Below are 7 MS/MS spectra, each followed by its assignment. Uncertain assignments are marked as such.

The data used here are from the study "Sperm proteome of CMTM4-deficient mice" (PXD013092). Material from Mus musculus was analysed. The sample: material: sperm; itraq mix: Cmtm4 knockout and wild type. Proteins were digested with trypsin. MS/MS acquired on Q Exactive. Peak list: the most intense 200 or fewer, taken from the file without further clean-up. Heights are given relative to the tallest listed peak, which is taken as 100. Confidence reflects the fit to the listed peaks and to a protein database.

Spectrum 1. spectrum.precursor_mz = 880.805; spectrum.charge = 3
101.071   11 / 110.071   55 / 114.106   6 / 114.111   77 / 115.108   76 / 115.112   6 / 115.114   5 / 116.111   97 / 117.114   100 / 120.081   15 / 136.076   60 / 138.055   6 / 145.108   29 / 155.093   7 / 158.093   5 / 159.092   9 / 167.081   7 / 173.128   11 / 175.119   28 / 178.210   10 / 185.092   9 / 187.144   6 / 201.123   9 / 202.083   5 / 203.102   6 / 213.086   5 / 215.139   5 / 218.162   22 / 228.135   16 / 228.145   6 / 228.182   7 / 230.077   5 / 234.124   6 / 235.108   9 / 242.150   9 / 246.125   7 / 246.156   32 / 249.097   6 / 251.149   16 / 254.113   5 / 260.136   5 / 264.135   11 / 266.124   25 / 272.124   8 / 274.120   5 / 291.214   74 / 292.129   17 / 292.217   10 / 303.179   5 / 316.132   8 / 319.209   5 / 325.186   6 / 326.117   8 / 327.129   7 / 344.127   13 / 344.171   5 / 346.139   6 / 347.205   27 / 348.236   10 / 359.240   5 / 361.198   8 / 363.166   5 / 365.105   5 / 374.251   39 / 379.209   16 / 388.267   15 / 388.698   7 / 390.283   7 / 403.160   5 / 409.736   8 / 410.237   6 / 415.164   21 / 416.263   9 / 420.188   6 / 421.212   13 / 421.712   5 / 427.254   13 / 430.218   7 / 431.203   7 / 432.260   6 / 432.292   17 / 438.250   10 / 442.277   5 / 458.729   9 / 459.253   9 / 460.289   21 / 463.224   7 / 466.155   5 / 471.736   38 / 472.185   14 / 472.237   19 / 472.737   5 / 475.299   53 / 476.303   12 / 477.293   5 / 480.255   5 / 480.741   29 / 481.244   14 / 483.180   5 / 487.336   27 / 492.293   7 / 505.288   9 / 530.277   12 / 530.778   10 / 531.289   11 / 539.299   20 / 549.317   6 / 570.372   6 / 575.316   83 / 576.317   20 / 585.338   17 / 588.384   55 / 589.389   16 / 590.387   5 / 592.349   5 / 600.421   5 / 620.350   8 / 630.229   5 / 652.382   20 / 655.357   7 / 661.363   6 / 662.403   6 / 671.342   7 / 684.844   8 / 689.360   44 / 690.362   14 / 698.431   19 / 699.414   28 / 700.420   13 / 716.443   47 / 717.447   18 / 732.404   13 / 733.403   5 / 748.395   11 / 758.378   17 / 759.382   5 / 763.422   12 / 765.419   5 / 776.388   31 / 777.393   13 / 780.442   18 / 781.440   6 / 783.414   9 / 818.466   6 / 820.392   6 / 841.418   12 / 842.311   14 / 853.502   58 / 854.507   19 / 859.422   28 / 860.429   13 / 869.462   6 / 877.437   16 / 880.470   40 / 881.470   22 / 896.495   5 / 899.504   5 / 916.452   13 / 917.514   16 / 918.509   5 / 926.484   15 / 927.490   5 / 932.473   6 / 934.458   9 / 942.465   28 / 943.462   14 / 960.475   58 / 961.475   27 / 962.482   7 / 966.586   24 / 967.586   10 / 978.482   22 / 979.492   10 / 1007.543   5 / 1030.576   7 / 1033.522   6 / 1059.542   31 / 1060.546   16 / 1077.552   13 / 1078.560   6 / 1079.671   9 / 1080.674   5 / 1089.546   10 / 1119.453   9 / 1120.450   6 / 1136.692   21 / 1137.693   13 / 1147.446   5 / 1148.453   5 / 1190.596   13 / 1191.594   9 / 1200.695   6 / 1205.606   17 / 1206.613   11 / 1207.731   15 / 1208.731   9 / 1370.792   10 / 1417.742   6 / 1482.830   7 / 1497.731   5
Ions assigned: no assignments
Sequences that fit: no reliable match

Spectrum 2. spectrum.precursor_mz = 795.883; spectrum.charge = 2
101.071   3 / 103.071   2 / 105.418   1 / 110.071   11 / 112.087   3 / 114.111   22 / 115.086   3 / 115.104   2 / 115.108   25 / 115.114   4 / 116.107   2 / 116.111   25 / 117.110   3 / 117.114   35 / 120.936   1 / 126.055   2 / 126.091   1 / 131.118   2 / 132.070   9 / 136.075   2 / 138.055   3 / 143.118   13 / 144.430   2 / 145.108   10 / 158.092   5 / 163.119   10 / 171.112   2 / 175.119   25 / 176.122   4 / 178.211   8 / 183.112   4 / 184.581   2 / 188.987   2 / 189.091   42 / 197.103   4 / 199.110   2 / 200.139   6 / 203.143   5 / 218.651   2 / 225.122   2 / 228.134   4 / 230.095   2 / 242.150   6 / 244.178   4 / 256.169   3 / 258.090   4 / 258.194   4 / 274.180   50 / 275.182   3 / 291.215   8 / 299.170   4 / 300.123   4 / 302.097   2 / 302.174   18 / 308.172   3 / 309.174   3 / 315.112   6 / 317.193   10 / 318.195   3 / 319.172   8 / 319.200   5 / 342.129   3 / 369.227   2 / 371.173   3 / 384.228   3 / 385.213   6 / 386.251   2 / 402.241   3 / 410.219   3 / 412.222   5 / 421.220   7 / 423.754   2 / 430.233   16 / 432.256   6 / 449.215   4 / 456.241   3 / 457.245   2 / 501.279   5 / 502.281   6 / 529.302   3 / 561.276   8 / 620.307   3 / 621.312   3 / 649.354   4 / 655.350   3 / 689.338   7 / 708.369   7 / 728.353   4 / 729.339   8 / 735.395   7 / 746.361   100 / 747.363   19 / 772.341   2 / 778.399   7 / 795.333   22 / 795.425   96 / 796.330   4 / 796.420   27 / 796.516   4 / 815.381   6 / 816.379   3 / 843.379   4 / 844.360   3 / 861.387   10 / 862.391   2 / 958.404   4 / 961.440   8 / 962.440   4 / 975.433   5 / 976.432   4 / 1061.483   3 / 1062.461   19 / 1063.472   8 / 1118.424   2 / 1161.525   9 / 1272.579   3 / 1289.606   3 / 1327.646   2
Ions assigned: no assignments
Sequences that fit: no confident match

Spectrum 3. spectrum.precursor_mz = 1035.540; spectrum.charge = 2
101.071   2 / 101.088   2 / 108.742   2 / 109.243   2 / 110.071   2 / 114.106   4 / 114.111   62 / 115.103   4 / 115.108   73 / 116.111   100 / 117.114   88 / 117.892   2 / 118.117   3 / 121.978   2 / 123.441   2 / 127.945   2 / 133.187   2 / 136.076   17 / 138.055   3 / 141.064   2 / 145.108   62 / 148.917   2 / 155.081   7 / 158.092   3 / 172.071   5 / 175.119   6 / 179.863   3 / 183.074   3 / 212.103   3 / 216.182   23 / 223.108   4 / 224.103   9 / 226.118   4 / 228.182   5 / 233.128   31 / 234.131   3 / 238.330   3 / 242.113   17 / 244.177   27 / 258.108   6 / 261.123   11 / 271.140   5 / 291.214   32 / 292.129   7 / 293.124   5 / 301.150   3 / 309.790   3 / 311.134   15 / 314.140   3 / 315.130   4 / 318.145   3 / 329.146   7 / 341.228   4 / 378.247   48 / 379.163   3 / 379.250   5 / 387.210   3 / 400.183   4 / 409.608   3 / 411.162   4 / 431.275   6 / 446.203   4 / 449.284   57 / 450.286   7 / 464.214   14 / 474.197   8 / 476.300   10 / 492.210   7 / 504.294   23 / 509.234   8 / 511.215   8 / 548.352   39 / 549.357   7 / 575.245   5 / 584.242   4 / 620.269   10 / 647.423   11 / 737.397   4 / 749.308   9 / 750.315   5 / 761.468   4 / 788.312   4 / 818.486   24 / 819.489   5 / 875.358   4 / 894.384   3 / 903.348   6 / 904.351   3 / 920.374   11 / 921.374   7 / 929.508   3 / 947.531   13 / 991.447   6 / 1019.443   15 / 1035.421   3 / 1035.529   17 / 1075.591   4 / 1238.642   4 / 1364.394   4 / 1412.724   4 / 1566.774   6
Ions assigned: no assignments
Sequences that fit: unassigned

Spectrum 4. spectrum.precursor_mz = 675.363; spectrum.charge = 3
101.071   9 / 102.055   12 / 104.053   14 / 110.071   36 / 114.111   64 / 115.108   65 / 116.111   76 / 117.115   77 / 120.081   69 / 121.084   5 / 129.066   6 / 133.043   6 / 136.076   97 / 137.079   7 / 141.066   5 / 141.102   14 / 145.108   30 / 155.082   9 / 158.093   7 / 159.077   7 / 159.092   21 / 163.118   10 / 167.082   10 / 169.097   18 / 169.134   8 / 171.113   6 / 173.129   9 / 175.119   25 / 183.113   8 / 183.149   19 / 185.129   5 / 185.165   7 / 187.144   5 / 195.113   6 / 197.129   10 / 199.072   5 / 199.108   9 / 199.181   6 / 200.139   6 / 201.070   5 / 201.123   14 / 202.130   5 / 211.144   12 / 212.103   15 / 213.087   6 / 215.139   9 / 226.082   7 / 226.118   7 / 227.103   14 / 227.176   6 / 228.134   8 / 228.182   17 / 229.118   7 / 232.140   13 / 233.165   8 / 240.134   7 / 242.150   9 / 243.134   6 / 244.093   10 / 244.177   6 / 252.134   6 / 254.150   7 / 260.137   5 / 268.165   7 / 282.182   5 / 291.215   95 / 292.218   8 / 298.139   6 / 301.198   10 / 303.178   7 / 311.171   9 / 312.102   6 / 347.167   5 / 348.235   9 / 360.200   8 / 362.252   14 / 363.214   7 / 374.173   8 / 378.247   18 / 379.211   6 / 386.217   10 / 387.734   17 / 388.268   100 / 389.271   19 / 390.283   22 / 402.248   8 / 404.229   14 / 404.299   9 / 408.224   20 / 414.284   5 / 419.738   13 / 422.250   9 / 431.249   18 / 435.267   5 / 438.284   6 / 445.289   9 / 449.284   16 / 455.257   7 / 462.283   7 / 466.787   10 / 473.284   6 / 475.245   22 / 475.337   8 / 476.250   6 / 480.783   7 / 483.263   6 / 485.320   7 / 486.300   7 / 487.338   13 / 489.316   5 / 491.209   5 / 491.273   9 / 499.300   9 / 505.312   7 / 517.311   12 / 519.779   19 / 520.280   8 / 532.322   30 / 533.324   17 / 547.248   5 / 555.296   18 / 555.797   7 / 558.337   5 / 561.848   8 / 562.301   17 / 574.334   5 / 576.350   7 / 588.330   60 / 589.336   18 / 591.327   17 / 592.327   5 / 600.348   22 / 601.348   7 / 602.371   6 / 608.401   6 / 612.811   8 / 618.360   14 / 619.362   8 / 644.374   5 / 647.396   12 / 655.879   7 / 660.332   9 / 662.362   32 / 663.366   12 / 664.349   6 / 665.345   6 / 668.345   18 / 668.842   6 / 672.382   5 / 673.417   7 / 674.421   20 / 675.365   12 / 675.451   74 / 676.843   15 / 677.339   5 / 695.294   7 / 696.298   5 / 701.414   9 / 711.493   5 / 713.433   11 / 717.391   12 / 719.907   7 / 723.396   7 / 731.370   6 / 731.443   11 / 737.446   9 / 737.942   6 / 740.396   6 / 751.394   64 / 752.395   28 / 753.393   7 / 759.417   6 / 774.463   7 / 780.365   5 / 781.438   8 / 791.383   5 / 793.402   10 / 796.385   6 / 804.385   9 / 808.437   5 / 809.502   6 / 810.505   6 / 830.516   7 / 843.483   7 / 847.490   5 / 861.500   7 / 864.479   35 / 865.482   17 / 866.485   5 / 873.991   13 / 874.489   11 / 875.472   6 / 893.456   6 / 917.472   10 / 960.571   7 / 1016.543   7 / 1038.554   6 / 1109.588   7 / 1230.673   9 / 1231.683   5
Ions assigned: 102.055 -> E immonium, 104.053 -> M immonium, 114.111 -> tag reporter, 115.108 -> tag reporter, 116.111 -> tag reporter, 117.115 -> tag reporter, 145.108 -> intact tag, 232.140 -> b1, 291.215 -> y1, 292.218 -> y1 M+1, 362.252 -> y2, 402.248 -> b3, 517.311 -> y4-NH3, 519.779 -> y8++, 520.280 -> y8++ M+1, 555.296 -> y9++, 555.797 -> y9++ M+1, 675.365 -> p+++, 1038.554 -> y8, 1109.588 -> y9
Sequences that fit:
- [+144.1021]-SVADELRAM[+15.9949]SRNTAAK[+144.1021] | low, 45%

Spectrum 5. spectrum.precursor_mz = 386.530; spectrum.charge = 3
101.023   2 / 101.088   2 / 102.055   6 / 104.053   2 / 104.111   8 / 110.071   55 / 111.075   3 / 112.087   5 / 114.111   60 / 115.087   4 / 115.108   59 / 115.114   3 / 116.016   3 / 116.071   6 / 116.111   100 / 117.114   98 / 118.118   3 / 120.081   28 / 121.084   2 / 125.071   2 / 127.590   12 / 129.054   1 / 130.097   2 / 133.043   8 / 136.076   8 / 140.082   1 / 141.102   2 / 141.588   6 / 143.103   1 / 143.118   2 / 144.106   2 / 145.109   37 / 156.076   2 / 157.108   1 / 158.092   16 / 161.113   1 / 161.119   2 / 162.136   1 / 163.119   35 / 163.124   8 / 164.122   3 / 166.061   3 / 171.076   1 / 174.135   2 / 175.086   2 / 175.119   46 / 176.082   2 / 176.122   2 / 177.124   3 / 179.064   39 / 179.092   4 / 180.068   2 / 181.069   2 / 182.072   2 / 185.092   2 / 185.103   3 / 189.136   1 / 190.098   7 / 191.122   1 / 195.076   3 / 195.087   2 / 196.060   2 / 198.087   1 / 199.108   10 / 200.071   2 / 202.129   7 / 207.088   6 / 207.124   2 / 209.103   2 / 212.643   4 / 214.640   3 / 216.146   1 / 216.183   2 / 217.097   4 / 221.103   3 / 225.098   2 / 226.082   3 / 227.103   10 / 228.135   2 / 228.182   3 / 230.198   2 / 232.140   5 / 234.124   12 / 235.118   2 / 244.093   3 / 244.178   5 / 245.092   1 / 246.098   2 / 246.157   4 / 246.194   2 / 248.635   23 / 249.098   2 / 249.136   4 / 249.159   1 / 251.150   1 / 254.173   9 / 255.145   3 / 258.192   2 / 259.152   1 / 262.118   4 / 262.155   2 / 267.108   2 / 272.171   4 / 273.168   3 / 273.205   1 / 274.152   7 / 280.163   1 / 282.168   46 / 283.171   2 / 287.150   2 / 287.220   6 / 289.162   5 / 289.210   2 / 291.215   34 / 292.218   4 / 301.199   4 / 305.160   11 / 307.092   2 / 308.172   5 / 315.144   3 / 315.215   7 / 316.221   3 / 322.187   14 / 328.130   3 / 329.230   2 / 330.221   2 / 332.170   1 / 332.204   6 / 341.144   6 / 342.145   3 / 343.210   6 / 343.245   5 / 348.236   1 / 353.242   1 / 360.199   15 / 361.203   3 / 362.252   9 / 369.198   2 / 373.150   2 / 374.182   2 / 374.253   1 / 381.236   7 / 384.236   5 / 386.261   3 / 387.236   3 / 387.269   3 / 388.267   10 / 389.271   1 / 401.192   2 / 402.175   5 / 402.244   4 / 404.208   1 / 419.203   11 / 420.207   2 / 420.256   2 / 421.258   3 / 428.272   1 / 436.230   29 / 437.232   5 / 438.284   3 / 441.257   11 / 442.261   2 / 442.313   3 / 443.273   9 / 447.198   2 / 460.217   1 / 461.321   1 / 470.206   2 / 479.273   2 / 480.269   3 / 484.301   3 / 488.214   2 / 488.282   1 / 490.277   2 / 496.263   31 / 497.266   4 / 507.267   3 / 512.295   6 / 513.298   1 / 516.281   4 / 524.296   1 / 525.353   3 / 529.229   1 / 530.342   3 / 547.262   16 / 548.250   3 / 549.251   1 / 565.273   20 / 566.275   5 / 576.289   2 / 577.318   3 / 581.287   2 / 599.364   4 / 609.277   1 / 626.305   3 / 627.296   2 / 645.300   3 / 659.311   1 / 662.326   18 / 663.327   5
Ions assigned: no assignments
Sequences that fit: unidentified

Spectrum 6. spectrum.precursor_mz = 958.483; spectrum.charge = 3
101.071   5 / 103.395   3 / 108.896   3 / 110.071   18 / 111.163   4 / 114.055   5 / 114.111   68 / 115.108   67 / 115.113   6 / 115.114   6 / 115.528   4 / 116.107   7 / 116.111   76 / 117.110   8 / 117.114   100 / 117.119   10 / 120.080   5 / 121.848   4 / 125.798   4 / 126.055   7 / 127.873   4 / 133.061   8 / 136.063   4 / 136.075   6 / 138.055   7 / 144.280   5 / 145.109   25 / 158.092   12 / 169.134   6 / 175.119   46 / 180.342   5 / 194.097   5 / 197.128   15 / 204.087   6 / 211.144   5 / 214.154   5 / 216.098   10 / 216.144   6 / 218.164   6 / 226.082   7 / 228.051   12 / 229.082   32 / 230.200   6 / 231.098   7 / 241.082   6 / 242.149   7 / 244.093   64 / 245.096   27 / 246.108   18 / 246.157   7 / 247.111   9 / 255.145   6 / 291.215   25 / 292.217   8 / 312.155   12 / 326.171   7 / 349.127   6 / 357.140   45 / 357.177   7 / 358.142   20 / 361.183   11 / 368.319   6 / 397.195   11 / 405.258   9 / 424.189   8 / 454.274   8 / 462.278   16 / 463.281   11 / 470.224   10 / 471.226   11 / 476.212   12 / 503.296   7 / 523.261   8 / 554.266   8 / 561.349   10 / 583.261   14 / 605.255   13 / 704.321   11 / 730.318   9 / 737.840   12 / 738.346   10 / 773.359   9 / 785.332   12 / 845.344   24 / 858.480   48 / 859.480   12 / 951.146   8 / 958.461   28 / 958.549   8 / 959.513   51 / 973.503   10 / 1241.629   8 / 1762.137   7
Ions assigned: no assignments
Sequences that fit: not identified

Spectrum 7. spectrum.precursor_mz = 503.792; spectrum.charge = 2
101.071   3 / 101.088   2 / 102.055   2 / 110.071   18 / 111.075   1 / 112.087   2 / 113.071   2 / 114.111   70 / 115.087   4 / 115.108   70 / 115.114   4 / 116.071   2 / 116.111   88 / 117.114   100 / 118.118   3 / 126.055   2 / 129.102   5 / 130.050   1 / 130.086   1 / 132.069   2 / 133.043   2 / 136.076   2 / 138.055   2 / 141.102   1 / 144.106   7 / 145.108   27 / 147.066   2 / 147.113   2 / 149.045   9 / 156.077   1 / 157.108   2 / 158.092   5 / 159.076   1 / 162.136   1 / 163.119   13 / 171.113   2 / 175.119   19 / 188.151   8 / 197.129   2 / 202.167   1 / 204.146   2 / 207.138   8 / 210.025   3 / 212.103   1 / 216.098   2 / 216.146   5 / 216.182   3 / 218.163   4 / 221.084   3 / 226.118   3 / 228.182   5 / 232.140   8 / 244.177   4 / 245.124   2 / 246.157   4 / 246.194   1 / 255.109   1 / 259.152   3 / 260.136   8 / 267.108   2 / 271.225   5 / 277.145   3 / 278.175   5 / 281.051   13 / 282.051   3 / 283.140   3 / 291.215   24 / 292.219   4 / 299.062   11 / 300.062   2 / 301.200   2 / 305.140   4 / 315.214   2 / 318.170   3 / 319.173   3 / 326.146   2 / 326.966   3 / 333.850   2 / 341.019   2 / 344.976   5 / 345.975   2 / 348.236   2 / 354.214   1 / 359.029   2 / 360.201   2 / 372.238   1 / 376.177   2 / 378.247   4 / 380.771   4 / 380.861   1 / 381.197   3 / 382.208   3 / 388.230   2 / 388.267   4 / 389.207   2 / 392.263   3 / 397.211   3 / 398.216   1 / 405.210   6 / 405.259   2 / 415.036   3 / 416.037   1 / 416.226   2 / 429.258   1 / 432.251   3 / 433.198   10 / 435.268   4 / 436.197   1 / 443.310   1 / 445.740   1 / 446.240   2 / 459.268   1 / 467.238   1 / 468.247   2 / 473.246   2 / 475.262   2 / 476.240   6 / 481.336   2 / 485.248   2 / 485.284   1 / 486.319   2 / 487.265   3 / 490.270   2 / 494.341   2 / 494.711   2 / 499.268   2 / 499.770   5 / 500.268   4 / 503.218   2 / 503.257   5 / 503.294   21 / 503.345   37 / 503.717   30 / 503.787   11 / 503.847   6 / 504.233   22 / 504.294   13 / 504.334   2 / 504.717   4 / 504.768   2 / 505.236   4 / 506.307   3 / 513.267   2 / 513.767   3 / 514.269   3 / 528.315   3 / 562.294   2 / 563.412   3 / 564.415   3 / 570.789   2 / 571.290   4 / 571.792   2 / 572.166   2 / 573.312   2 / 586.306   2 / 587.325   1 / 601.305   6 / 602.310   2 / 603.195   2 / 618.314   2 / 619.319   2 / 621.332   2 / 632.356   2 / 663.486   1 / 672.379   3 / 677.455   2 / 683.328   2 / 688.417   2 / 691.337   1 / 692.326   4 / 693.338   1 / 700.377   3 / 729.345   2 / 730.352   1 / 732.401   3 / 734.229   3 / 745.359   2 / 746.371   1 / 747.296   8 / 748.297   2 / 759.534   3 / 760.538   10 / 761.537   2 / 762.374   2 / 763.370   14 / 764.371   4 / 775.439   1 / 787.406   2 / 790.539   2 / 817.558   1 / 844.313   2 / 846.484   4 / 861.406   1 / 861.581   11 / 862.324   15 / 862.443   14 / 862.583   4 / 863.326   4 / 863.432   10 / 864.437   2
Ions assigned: no assignments
Sequences that fit: not identified